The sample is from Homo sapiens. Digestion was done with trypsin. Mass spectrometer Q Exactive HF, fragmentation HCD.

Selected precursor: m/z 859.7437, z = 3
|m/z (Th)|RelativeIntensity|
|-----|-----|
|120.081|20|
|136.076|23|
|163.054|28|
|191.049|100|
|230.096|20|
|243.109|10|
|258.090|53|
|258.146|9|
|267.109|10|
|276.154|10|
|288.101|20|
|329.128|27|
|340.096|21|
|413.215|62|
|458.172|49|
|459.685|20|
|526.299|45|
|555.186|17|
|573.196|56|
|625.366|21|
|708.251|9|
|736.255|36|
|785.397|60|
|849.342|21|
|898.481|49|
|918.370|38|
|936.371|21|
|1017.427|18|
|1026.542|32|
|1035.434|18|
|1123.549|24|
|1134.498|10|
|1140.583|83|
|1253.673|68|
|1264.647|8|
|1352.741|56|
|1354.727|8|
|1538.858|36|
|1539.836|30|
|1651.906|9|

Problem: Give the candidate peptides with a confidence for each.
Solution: [+43.0058]-M[+15.9949]PC[+57.0215]AEDYLSVVLNQLC[+57.0215]VLHEK
Confidence in the match: 85%

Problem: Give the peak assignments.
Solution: immonium Y (136.076) | a1 (163.054) | b1 (191.049) | internal PC[+57.0215]-CO (230.096) | internal NQ (243.109) | internal PC[+57.0215] (258.090) | y2-H2O (258.146) | internal HE (267.109) | y2 (276.154) | b2 (288.101) | internal PC[+57.0215]A (329.128) | y3 (413.215) | internal PC[+57.0215]AE (458.172) | y4 (526.299) | internal PC[+57.0215]AED (573.196) | y5 (625.366) | y6 (785.397) | y7 (898.481) | y8 (1026.542) | y9-NH3 (1123.549) | y9 (1140.583) | y10 (1253.673) | y11 (1352.741) | y14 (1651.906)

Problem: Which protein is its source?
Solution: Albumin (ALB, P02768), residues 470 to 490.